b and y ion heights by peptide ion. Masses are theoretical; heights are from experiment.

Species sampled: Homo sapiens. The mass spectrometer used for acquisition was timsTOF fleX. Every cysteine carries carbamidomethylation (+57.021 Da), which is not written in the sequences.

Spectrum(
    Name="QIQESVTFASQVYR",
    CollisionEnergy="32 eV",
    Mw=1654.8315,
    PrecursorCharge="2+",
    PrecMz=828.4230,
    MZ=[338.182, 370.208, 437.251, 499.251, 565.309, 586.283, 652.341, 685.352, 723.378, 786.399, 870.447, 933.468, 971.495, 1004.505, 1070.563, 1091.537, 1286.638],
    rel=[61, 97, 87, 85, 82, 87, 49, 84, 79, 100, 85, 63, 88, 39, 67, 13, 13],
    assignment=["y2", "b3", "y3", "b4", "y4", "b5", "y5", "b6", "y6", "b7", "y7", "b8", "y8", "b9", "y9", "b10", "y11"]
)

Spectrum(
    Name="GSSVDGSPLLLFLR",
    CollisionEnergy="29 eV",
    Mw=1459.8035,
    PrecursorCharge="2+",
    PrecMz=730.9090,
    MZ=[232.093, 288.203, 331.161, 435.271, 446.188, 503.210, 548.355, 590.242, 661.440, 687.294, 774.524, 871.576, 913.463, 958.608, 1015.630, 1026.547, 1130.657, 1286.699],
    rel=[54, 40, 68, 75, 100, 38, 42, 62, 58, 57, 52, 52, 34, 48, 18, 30, 50, 42],
    assignment=["b3", "y2", "b4", "y3", "b5", "b6", "y4", "b7", "y5", "b8", "y6", "y7", "b10", "y8", "y9", "b11", "y10", "b13"]
)

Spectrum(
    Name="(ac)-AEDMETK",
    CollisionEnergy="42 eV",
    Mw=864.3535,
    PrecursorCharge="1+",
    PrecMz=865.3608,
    MZ=[248.160, 358.124, 377.203, 489.165, 508.244, 618.208, 623.271, 752.313],
    rel=[100, 85, 87, 74, 76, 86, 44, 55],
    assignment=["y2", "b3", "y3", "b4", "y4", "b5", "y5", "y6"]
)

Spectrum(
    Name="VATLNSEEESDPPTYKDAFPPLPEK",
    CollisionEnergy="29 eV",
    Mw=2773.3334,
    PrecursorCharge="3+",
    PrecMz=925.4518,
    MZ=[499.287, 586.320, 680.398, 800.424, 827.466, 973.447, 1013.530, 1047.979, 1060.479, 1175.506, 1195.555],
    rel=[64, 67, 78, 63, 89, 62, 53, 83, 60, 11, 100],
    assignment=["b5", "b6", "y6", "y14++", "y7", "b9", "y9", "b19++", "b10", "b11", "y21++"]
)

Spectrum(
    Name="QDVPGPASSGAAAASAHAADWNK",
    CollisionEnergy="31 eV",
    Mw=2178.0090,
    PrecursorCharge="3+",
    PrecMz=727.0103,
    MZ=[244.093, 343.161, 447.235, 497.235, 633.299, 714.337, 809.384, 841.898, 870.408, 918.935],
    rel=[71, 95, 87, 46, 38, 68, 57, 59, 61, 100],
    assignment=["b2", "b3", "y3", "b5", "y5", "y15++", "b19++", "y18++", "y19++", "y20++"]
)

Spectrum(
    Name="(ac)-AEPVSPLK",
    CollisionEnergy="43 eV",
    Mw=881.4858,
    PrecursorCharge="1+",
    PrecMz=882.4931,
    MZ=[340.150, 357.250, 444.282, 526.251, 543.350, 640.403, 769.445],
    rel=[100, 80, 62, 44, 53, 43, 61],
    assignment=["b3", "y3", "y4", "b5", "y5", "y6", "y7"]
)

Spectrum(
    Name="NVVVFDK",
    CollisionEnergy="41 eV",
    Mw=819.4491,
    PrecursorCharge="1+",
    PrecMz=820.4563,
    MZ=[214.119, 313.187, 409.208, 412.255, 508.277, 559.324, 607.345, 674.351, 706.413],
    rel=[31, 100, 51, 70, 61, 46, 32, 38, 12],
    assignment=["b2", "b3", "y3", "b4", "y4", "b5", "y5", "b6", "y6"]
)

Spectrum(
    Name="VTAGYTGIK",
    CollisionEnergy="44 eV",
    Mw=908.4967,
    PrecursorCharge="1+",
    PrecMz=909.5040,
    MZ=[317.218, 329.182, 418.266, 581.329, 638.351, 650.314, 709.388, 763.398, 810.436],
    rel=[77, 44, 90, 18, 26, 20, 30, 100, 16],
    assignment=["y3", "b4", "y4", "y5", "y6", "b7", "y7", "b8", "y8"]
)

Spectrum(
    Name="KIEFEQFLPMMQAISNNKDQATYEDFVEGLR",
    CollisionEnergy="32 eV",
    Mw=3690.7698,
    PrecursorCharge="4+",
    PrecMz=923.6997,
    MZ=[345.224, 474.267, 518.279, 573.336, 614.796, 720.404, 797.394, 835.431, 853.936, 922.467, 954.473, 964.473, 993.464, 1035.551, 1050.006, 1149.553, 1215.074, 1228.584, 1283.127, 1394.685, 1486.694],
    rel=[58, 66, 73, 55, 74, 63, 30, 54, 75, 66, 53, 100, 85, 28, 38, 44, 63, 33, 58, 33, 35],
    assignment=["y3", "y4", "b8++", "y5", "y10++", "y6", "b13++", "y7", "b14++", "b7", "b16++", "y8", "y17++", "b8", "y18++", "y20++", "y21++", "y10", "b22++", "b11", "b25++"]
)

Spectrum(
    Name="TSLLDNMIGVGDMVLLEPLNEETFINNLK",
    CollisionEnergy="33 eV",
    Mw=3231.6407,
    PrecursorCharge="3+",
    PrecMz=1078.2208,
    MZ=[488.283, 530.282, 601.367, 716.378, 748.435, 780.899, 837.441, 849.483, 888.450, 893.983, 1044.539, 1095.062, 1144.596, 1221.611, 1334.695, 1560.790, 1672.865, 1673.875],
    rel=[63, 63, 24, 68, 50, 59, 100, 9, 73, 49, 65, 46, 93, 21, 26, 52, 75, 52],
    assignment=["y4", "b5", "y5", "y12++", "y6", "y13++", "y14++", "y7", "b8", "y15++", "b10", "y19++", "y20++", "y10", "y11", "y13", "b16", "y14"]
)

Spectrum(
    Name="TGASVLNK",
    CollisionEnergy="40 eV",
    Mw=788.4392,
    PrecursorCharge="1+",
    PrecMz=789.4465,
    MZ=[261.156, 374.240, 416.214, 529.298, 560.340, 631.377, 643.341, 688.399],
    rel=[23, 48, 36, 46, 51, 100, 48, 41],
    assignment=["y2", "y3", "b5", "b6", "y5", "y6", "b7", "y7"]
)

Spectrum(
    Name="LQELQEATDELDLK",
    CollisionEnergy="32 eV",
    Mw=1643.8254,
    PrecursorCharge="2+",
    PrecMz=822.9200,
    MZ=[242.150, 260.197, 371.193, 375.224, 484.277, 488.308, 612.335, 617.350, 732.377, 741.378, 812.415, 833.425, 904.462, 913.463, 1028.490, 1033.505, 1161.563, 1270.616, 1274.647, 1385.643, 1403.690, 1498.727],
    rel=[24, 24, 95, 65, 36, 45, 13, 22, 100, 23, 46, 41, 40, 34, 39, 43, 30, 22, 32, 6, 36, 35],
    assignment=["b2", "y2", "b3", "y3", "b4", "y4", "b5", "y5", "y6", "b6", "b7", "y7", "y8", "b8", "b9", "y9", "y10", "b11", "y11", "b12", "y12", "b13"]
)

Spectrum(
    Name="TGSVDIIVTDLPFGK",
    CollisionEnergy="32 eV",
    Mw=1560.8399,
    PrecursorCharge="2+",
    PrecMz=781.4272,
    MZ=[204.134, 345.177, 351.203, 448.255, 460.204, 561.340, 573.288, 676.366, 686.372, 777.414, 785.440, 876.483, 989.567, 1001.515, 1102.651, 1114.599, 1217.678, 1316.746, 1415.742],
    rel=[77, 5, 21, 45, 100, 42, 20, 31, 40, 32, 29, 63, 56, 21, 21, 22, 26, 22, 17],
    assignment=["y2", "b4", "y3", "y4", "b5", "y5", "b6", "y6", "b7", "y7", "b8", "y8", "y9", "b10", "y10", "b11", "y11", "y12", "b14"]
)